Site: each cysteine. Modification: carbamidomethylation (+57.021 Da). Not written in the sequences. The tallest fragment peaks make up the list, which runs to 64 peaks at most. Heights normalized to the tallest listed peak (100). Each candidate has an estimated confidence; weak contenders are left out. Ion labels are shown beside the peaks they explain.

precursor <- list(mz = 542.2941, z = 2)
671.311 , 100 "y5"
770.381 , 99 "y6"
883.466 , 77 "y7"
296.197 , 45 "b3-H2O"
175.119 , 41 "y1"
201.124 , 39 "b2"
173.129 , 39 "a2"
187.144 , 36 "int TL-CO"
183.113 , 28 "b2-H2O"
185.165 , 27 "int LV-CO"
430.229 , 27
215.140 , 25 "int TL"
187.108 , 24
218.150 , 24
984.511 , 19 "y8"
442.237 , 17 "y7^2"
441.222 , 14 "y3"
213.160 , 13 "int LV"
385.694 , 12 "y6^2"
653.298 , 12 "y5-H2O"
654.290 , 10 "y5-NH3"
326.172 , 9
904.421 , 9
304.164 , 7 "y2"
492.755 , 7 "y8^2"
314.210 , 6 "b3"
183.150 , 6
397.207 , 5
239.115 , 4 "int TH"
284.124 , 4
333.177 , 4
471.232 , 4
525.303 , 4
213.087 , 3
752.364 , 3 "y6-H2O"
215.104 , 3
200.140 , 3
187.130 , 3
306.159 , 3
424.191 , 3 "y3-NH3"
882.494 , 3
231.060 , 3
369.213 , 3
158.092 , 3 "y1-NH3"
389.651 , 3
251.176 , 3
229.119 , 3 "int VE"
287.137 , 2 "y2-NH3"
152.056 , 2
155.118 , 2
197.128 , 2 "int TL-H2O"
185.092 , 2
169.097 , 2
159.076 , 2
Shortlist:
#1 VTLVETHER (confidence 99%)
Modified residues: none
Chemical formula: C46H78N14O16
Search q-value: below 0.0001
Organism: Ruegeria pomeroyi

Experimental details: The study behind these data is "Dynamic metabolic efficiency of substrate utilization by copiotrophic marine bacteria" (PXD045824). Organisms in this study: Alteromonas macleodii and Ruegeria pomeroyi DSS-3. Sample conditions: strain: DSS-3; material: cells; medium: acetate. The proteins were cleaved with trypsin. Spectra from Orbitrap Fusion.